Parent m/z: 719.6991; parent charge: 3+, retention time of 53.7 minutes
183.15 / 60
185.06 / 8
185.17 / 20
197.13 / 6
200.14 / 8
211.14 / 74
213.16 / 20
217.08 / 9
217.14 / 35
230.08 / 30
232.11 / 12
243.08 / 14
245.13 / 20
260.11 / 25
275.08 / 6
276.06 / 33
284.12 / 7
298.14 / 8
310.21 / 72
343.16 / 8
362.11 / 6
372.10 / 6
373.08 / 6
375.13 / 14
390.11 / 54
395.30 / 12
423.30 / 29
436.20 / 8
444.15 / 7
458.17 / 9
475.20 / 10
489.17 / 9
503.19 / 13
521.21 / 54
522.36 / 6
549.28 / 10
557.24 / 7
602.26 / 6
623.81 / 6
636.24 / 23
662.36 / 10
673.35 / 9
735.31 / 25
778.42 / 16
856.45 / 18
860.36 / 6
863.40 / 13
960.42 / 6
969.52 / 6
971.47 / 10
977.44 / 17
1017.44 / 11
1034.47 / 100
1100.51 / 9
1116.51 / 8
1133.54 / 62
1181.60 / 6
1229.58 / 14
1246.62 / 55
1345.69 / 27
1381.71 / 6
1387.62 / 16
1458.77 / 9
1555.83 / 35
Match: VC[Carbamidomethyl]DNIPIVLVGNKVDC[Carbamidomethyl]ADR
Certainty: confident, 99%
PTMs: carbamidomethylation on C2 and carbamidomethylation on C16
Calculated mass: 2156.0718 Da
Precursor error: +1.7 ppm
Share of listed intensity explained: 76%
Source protein: GTP-binding nuclear protein (LMXM_25_1420, E9AXM1)
Position in protein: 112-130
Protein's organism: Leishmania mexicana
Neutral mass: 2156.075 Da
Order not fixed by the main ion series: V1-C2, C16-R19
Peak identities:
| m/z | ion |
|---|---|
| 183.15 | internal IP-CO |
| 185.17 | internal IV-CO |
| 211.14 | internal IP |
| 213.16 | internal IV |
| 230.08 | internal DN |
| 232.11 | a2 |
| 260.11 | b2 |
| 276.06 | internal C[Carbamidomethyl]D |
| 310.21 | internal PIV |
| 343.16 | internal DNI |
| 375.13 | b3 |
| 390.11 | internal C[Carbamidomethyl]DN |
| 423.30 | internal IPIV |
| 489.17 | b4 |
| 503.19 | internal C[Carbamidomethyl]DNI |
| 521.21 | y4 |
| 522.36 | internal PIVLV |
| 602.26 | b5 |
| 623.81 | y11++ |
| 636.24 | y5 |
| 673.35 | y12++ |
| 735.31 | y6 |
| 778.42 | y14++ |
| 863.40 | y7 |
| 960.42 | y8-NH3 |
| 977.44 | y8 |
| 1017.44 | y9-NH3 |
| 1034.47 | y9 |
| 1116.51 | y10-NH3 |
| 1133.54 | y10 |
| 1246.62 | y11 |
| 1345.69 | y12 |
| 1458.77 | y13 |
| 1555.83 | y14 |

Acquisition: The specimen is from Leishmania mexicana MHOM/GT/2001/U1103. Sample conditions: strain: MHOM/GT/2001/U1103 Cas9 T7; material: flagellar skeletons (axonemes) of promastigotes; genotype: parental (Cas9 T7); extract: detergent- and salt-insoluble flagellar skeleton fraction. For digestion, trypsin was used. Acquired on Q Exactive with HCD.